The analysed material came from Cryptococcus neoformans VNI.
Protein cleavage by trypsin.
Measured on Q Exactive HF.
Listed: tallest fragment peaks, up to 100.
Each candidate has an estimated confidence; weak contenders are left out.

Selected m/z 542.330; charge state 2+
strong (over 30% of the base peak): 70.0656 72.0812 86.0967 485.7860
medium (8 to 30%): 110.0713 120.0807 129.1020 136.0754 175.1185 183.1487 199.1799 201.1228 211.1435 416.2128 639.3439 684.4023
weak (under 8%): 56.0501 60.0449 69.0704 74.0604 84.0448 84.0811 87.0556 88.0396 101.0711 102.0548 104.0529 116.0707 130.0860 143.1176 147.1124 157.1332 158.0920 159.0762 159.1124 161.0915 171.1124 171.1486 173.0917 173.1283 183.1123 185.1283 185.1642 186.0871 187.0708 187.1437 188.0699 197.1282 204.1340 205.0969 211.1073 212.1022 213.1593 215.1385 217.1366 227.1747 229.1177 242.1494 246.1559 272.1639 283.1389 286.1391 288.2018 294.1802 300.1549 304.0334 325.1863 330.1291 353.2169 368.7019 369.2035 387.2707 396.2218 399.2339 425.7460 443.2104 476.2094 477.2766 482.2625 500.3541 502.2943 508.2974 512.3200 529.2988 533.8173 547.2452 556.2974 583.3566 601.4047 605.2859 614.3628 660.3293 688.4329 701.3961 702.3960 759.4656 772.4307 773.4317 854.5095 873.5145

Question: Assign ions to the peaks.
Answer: y1 175.1185, y2 288.2018, y3 387.2707, y4 500.3541, y5 601.4047, y6 688.4329, y7 759.4656, y8 873.5145, y9^2+ 485.7860, b2 211.1435, b3 325.1863, b4 396.2218, y1-NH3 158.0920, y9-NH3^2+ 477.2766, a2 183.1487, precursor-NH3^2+ 533.8173, internal AS 159.0762, internal IV-CO 185.1642, internal NA 186.0871, internal TI-CO 187.1437, internal TI-H2O 197.1282, internal PN 212.1022, internal IV 213.1593, internal TI 215.1385, internal PNA 283.1389, immonium S 60.0449, immonium P 70.0656, immonium V 72.0812, immonium T 74.0604, immonium L/I 86.0967, immonium N 87.0556

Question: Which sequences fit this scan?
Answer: {"LPNASTIVIR": "very strong, 99%"}

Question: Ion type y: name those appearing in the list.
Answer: y1, y2, y3, y4, y5, y6, y7, y8 and y9.